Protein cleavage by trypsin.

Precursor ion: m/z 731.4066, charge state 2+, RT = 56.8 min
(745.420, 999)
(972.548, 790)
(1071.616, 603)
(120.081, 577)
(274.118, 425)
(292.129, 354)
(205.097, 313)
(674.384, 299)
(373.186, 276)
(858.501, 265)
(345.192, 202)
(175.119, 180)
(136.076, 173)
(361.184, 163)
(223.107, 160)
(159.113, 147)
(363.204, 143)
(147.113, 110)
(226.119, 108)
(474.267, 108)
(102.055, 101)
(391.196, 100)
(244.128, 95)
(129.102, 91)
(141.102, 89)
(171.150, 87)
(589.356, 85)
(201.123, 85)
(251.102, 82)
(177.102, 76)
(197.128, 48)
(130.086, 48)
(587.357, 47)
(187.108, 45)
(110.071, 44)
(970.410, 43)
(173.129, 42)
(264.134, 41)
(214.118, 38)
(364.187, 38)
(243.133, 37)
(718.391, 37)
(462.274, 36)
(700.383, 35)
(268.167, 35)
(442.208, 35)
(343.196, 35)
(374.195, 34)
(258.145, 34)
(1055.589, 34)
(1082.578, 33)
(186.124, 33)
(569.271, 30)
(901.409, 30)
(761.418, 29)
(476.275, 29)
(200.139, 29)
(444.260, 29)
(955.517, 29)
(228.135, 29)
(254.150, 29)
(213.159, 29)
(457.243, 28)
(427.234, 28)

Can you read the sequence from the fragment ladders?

The precursor is at m/z 731.4066, its charge is 2+, and its neutral mass is 1460.799 Da.

y ladder from the C-terminus, baseline water + proton = 19.018:
y1 175.119: +156.101 = R
y 361.184: +186.065 = a gap consistent with W, or A + D, or E + G
y 474.267: +113.083 = L/I
y 587.357: +113.090 = L/I
y 674.384: +87.027 = S
y 745.420: +71.036 = A
y 858.501: +113.081 = L/I
y 972.548: +114.047 = N
y 1071.616: +99.068 = V
Last y -> MH+ (whole peptide): 390.19 = a gap of unknown composition

The b series goes from the N-terminus, and its starting value is a proton (1.007):
b2 205.097: +204.090 = a gap consistent with F + G
b3 292.129: +87.032 = S
b4 391.196: +99.067 = V

Reading, N- to C-terminus: <gap 204.090>SVVNLASLL<gap 186.065>R (unresolved stretches are given as masses). L is written for L/I.

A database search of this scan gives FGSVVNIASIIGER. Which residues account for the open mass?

204.090 Da is FG, whose residues add up to 204.090.
186.065 Da is GE, whose residues add up to 186.064.
The peptide's calculated mass is 1460.799 Da.

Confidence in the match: 0.99
Fragment matches: y1+ = 175.119, y3+ = 361.184, y4+ = 474.267, y5+ = 587.357, y6+ = 674.384, y7+ = 745.420, y8+ = 858.501, y9+ = 972.548, y10+ = 1071.616, b2+ = 205.097, b3+ = 292.129, b4+ = 391.196, y4-NH3+ = 457.243, y9-NH3+ = 955.517, b3-H2O+ = 274.118, b4-H2O+ = 373.186, a2+ = 177.102, a3+ = 264.134, a4+ = 363.204, int(SV-CO) = 159.113, int(SI-CO) = 173.129, int(VN-CO) = 186.124, int(SV) = 187.108, int(NI-CO) = 200.139, int(SI) = 201.123, int(VN) = 214.118, int(GSV-H2O) = 226.119, int(NI) = 228.135, int(GSV) = 244.128, int(GSVV) = 343.196, Imm-E = 102.055, Imm-F = 120.081, b4-H2O+ M+1 = 374.195